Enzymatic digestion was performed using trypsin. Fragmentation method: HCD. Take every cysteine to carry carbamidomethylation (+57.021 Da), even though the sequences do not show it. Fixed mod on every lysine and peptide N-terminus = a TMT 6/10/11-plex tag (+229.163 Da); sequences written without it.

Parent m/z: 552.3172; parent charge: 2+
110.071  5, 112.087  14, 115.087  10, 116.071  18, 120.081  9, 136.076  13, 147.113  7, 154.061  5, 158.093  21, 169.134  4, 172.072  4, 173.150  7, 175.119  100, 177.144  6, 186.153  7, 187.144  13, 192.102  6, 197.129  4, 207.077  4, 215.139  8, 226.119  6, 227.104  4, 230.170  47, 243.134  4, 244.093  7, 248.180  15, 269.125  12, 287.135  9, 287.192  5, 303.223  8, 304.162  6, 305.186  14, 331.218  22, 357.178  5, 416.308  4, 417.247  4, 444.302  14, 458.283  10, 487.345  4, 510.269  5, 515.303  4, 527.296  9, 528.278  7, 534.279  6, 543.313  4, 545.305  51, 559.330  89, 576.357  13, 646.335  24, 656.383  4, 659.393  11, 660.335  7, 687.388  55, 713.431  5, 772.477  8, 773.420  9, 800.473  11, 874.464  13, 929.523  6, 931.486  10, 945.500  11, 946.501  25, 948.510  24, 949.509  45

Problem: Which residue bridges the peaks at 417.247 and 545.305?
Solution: The spacing of 128.058 matches glutamine (Q), whose residue mass is 128.059.

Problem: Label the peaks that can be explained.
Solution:
175.119 → y1
304.162 → y2
417.247 → y3
545.305 → y4
660.335 → y5
773.420 → y6
331.218 → b1
444.302 → b2
559.330 → b3
687.388 → b4
800.473 → b5
929.523 → b6
158.093 → y1-NH3
287.135 → y2-NH3
527.296 → y4-H2O
528.278 → y4-NH3
303.223 → a1
416.308 → a2
659.393 → a4
772.477 → a5
543.313 → prec-H2O++
215.139 → LE-CO internal
243.134 → LE internal
244.093 → DQ internal
357.178 → LDQ internal
112.087 → immonium R-NH3
230.170 → tag ion

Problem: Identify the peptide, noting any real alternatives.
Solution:
#1 TLDQLER [99%]

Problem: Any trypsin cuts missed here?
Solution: Missed sites: 0.

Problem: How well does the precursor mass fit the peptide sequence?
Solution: Against the calculated m/z of 552.3165, the error is +1.2 ppm.

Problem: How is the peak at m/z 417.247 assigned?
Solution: The ion at m/z 417.247 is y3, corresponding to the last 3 residues (LER), charge 1+.

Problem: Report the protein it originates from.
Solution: Protein strawberry notch (sno, A8JUV0), residues 830 to 836.